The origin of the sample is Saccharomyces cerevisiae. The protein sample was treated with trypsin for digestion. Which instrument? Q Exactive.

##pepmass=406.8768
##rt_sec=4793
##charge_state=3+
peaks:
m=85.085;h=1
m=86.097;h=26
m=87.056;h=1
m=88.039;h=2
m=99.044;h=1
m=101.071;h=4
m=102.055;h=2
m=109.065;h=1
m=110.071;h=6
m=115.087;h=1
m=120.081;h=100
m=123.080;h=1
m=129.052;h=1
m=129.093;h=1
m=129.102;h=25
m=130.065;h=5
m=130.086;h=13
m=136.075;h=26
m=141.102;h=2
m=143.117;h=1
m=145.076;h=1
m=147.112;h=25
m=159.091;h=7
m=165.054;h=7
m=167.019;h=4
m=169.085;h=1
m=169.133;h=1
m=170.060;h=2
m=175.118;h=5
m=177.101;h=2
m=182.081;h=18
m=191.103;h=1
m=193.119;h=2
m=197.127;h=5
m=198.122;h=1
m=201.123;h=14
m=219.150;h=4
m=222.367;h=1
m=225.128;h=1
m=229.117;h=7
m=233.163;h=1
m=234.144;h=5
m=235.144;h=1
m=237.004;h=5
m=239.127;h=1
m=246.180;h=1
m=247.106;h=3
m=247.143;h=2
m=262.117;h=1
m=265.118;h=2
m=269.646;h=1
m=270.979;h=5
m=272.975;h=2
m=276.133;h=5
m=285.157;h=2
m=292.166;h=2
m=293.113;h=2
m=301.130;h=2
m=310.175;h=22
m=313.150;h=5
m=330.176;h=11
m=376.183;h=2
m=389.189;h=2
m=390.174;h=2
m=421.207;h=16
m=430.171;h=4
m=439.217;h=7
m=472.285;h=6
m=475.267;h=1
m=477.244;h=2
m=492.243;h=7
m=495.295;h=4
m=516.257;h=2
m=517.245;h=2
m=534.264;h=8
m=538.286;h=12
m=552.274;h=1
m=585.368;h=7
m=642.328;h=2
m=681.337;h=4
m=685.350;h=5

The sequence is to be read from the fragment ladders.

For the precursor at m/z 406.8768 in charge state 3+, the neutral mass is 1217.609 Da.

With water plus a proton (19.018) as the starting point, the y ladder from the C-terminus reads:
y1 147.112: +128.094 = K
y2 310.175: +163.063 = Y
y3 439.217: +129.042 = E
y4 538.286: +99.069 = V
y5 685.350: +147.064 = F
From the end of the y ladder to the whole peptide (MH+): 533.27 = a gap of unknown composition

The b ions, taken from the N-terminus, build up from a proton (1.007):
b ion 330.176: +329.169 = a gap of unknown composition
b ion 477.244: +147.068 = F
b ion 534.264: +57.020 = G
b ion 681.337: +147.073 = F

From these steps alone: {329.169}FGFVEYK.

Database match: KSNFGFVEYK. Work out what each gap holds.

- KSN: calculated 329.170, observed 329.169
Total: 1217.608 Da calculated, 1217.609 Da from the precursor.

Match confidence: 0.99
Fragment matches: imm(N) at 87.06; imm(E) at 102.06; imm(F) at 120.08; y1-H2O at 129.10; y1-NH3 at 130.09; imm(Y) at 136.08; y1 at 147.11; b2-H2O at 198.12; internal VE-CO at 201.12; internal FV-CO at 219.15; internal VE at 229.12; b4++ at 239.13; internal FV at 247.14; internal NF at 262.12; internal EY-CO at 265.12; y4++ at 269.65; y2-H2O at 292.17; internal EY at 293.11; y2 at 310.18; b3-NH3 at 313.15; b3 at 330.18; internal FVE at 376.18; y3-H2O at 421.21; y3 at 439.22; b4 at 477.24; b5-H2O at 516.26; b5-NH3 at 517.25; b5 at 534.26; y4 at 538.29; b6 at 681.34; y5 at 685.35